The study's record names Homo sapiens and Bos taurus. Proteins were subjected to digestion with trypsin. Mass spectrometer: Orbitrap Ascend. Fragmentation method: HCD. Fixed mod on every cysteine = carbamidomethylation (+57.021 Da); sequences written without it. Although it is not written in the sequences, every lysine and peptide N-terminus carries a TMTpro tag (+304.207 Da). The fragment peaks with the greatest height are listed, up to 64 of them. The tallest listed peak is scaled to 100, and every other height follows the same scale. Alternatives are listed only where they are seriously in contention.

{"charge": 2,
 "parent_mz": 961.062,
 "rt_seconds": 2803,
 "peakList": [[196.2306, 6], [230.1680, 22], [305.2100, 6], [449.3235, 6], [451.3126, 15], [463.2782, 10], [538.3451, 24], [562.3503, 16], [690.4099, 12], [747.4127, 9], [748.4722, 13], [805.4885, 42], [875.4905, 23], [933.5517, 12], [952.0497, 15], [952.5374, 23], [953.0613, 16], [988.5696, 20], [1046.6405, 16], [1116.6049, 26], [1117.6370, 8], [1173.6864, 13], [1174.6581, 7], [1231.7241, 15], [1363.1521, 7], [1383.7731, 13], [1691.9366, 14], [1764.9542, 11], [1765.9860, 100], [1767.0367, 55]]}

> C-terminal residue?
The residue is lysine (K).

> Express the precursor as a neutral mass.
1920.109 Da, calculated as (m/z − 1.00728) × 2.

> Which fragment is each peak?
mz,ion
451.31,y1
538.35,y2
748.47,y4
805.49,y5
933.55,y6
1046.64,y7
1231.72,y9
463.28,b2
562.35,b3
690.41,b4
747.41,b5
875.49,b6
988.57,b7
1116.60,b8
1383.77,b11
952.05,prec-H2O++
952.54,prec-NH3++
305.21,tag ion

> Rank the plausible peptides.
{"GTVQGQLQGPISK": "very strong"}